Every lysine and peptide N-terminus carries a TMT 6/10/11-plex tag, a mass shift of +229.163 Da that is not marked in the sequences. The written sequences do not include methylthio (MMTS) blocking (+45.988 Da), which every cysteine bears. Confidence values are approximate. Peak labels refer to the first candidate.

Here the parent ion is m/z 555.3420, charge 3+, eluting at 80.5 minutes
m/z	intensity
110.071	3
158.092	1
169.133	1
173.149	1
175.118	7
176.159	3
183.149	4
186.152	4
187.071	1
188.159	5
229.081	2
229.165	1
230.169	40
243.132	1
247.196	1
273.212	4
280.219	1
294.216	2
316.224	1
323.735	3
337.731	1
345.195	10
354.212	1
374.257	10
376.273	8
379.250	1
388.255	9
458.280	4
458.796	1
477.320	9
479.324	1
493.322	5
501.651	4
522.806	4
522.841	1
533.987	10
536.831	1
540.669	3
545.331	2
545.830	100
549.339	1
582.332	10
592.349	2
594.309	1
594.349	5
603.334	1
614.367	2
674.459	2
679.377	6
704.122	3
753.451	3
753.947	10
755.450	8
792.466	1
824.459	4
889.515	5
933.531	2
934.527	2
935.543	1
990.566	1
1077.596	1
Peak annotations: cleaved tag (230.169) | b1++ (294.216) | b2++ (337.731) | y1 (376.273) | b3-H2O++ (379.250) | b3++ (388.255) | y2 (477.320) | b5++ (493.322) | b6++ (536.831) | precursor-H2O+++ (549.339) | y3 (592.349) | b7++ (594.349) | b2 (674.459) | y4 (679.377) | y5 (792.466) | y6 (889.515) | y7 (990.566) | y8 (1077.596)
ID: KSTPLSDTK, 0.99
Modifications: only the fixed ones; Chemical formula: C65[13C]12H133N14[15N]3O22; Mass error: -5.0 ppm; Observed mass: 1663.004 Da

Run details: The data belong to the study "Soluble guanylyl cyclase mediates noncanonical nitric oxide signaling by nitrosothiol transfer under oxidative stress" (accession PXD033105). Species listed for the study: Mus musculus and Rattus norvegicus. The protease here was trypsin. Measured on Q Exactive HF.